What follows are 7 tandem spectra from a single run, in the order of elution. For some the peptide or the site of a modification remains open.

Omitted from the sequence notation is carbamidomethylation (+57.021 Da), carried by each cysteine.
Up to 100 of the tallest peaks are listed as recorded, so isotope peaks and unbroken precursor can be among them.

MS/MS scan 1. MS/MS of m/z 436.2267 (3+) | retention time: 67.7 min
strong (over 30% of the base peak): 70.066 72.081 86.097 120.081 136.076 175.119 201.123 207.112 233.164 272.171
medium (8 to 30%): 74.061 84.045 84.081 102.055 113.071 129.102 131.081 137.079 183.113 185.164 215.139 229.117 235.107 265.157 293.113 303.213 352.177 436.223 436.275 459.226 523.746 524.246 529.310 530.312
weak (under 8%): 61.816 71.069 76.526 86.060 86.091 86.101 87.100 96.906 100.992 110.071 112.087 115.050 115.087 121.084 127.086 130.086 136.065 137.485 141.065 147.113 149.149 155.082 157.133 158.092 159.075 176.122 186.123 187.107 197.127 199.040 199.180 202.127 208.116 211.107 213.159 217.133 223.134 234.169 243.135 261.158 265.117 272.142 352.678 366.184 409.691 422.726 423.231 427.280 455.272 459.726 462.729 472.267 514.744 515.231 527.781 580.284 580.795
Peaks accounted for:
86.097  imm. L/I
136.076  imm. Y
70.066  imm. P
207.112  a2
201.123  int(LS)
72.081  imm. V
175.119  y1
529.310  y4
183.113  int(LS-H2O)
229.117  int(EV)
84.081  imm. K-NH3
436.223  prec^3
185.164  int(VL-CO)
84.045  imm. E-H2O
303.213  y2
293.113  int(YE)
102.055  imm. E
265.157  y4^2
235.107  b2
530.312  y4 iso1
137.079  imm. Y iso1
211.107  int(EV-H2O)
208.116  a2 iso1
265.117  int(YE-CO)
87.100  imm. L/I iso1
366.184  y6^2
112.087  imm. R-NH3
422.726  y7^2
423.231  y7^2 iso1
213.159  int(VL)
158.092  y1-NH3
71.069  imm. P iso1
176.122  y1 iso1
527.781  y9-H2O^2
202.127  int(LS) iso1
472.267  y8^2
Match: AYEVLSDPEKR 0.50
Measured neutral mass: 1305.658 Da

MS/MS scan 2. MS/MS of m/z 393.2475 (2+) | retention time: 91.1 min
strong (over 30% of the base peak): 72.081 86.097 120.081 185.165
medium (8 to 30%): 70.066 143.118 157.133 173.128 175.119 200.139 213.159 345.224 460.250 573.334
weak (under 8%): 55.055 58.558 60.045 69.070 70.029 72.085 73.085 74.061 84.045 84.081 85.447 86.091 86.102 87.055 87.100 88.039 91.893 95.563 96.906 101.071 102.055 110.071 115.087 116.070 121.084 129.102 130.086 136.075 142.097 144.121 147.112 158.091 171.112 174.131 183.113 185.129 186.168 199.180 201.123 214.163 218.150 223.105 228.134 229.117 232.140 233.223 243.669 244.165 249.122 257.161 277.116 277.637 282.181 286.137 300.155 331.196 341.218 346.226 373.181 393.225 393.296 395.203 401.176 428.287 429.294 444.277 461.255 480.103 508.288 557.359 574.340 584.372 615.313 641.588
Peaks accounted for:
86.097  imm. L/I
72.081  imm. V
185.165  a2
175.119  y1
460.250  y4
143.118  int(AV-CO)
345.224  y3
213.159  b2
573.334  y5
87.100  imm. L/I iso1
186.168  a2 iso1
574.340  y5 iso1
201.123  int(ID-CO)
88.039  imm. D
346.226  y3 iso1
257.161  y2-NH3
73.085  imm. V iso1
214.163  b2 iso1
171.112  int(AV)
229.117  int(ID)
158.091  y1-NH3
461.255  y4 iso1
300.155  int(IDA)
286.137  int(DAV)
Match: VLIDAVR 0.40
Measured neutral mass: 784.480 Da

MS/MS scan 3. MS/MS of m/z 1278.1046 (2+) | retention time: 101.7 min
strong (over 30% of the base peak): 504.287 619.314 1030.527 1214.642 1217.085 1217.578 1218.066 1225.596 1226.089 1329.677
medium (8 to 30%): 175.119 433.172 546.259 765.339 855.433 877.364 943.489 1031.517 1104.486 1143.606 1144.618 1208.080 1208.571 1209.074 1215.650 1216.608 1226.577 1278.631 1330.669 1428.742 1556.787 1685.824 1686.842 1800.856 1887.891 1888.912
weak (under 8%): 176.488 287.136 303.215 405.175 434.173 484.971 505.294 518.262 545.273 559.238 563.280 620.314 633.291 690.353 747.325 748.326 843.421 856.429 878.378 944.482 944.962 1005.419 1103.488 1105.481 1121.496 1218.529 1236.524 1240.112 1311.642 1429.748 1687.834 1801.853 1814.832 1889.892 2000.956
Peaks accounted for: none
Match: not identified
Measured neutral mass: 2554.195 Da

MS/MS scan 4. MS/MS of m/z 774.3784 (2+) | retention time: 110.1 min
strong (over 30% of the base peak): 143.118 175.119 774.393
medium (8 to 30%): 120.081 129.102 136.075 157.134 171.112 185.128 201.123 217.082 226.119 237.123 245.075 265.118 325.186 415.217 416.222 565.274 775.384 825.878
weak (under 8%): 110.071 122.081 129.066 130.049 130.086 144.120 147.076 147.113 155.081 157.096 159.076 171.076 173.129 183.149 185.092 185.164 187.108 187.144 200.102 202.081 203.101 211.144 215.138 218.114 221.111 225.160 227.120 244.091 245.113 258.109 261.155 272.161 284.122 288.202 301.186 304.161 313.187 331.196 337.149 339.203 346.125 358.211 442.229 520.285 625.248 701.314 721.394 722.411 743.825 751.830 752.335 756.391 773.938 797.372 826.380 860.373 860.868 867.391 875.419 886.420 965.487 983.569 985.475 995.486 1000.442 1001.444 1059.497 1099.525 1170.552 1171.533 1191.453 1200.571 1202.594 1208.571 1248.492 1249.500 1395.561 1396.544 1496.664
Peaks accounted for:
129.102  y1-H2O
237.123  a2
136.075  imm. Y
265.118  b2
130.086  y1-NH3
147.113  y1
985.475  y10
301.186  y3
1099.525  y11
1170.552  y12
Match: TYLANGASWGPEGPK 0.75
Measured neutral mass: 1546.742 Da

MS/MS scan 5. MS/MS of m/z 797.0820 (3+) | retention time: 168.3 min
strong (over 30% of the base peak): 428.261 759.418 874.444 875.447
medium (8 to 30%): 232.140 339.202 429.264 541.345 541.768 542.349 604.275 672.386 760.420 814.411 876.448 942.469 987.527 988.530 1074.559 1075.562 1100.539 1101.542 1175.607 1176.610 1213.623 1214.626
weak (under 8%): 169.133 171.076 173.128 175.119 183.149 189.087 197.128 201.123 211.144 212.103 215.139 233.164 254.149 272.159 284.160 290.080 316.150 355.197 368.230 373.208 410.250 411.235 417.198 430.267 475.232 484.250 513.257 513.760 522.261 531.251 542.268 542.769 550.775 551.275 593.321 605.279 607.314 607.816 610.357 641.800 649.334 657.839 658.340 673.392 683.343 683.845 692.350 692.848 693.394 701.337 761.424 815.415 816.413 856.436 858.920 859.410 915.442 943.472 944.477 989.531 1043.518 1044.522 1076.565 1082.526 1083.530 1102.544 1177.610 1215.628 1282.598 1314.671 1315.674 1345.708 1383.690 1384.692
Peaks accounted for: none
Match: no reliable match
Measured neutral mass: 2388.224 Da

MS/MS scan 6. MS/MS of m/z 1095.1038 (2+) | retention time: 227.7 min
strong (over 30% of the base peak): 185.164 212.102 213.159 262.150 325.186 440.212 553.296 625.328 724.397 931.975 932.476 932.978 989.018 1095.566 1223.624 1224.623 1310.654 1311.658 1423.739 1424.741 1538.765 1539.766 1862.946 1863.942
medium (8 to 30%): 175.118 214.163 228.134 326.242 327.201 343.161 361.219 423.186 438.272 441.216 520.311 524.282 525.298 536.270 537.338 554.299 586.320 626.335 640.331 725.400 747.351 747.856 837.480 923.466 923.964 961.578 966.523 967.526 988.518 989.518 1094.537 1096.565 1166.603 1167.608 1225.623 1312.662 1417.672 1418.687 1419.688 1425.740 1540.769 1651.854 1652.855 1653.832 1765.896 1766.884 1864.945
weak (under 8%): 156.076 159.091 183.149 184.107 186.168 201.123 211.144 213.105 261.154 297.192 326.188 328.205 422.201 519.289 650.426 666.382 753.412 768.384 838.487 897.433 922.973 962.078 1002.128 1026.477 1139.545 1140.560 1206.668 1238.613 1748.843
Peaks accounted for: none
Match: no reliable match
Measured neutral mass: 2188.193 Da

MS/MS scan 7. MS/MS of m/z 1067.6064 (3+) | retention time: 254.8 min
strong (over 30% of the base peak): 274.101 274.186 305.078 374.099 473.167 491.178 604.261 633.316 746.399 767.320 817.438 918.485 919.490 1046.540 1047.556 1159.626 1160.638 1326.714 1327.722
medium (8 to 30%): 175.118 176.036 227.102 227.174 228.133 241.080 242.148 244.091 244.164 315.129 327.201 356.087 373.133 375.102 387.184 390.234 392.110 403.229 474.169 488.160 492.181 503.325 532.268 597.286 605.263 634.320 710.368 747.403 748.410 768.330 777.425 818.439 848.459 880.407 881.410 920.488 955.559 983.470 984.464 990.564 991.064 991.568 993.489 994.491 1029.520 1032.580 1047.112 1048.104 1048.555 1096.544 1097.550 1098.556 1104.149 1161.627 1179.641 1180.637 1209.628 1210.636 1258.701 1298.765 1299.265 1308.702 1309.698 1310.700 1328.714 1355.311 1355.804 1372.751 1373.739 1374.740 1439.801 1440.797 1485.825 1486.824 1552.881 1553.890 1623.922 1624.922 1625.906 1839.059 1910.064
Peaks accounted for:
1326.714  y11
1327.722  y11 iso1
244.164  y2
1440.797  y12 iso1
1161.627  y10-H2O
1309.698  y11-NH3
1439.801  y12
1179.641  y10
1553.890  y13 iso1
1308.702  y11-H2O
1032.580  y9
1552.881  y13
1180.637  y10 iso1
1310.700  y11-NH3 iso1
848.459  y7
327.201  y3-H2O
777.425  y6
Match: M[+15.9949]ESVIYILLLAATLTLLFFAIAFRETPK 0.90
Modifications: oxidation on M1 | Bonds covered: 8 of 27 | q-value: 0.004 | Measured neutral mass: 3199.797 Da | Order not fixed by the main ion series: M1-T15, A20-I21, F23-T26, P27-K28

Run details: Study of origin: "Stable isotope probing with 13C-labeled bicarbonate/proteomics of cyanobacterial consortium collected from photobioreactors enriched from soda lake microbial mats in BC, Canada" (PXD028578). Conditions of this sample: organism: cyanobacterial consortium (Candidatus Phormidium alkaliphilum with heterotrophic bacteria); material: cell pellet; treatment: 13C-bicarbonate (2% 13C); setting: stirred photobioreactor, 16:8 h light:dark. Protease for the digest: trypsin. Measured on Q Exactive (HCD).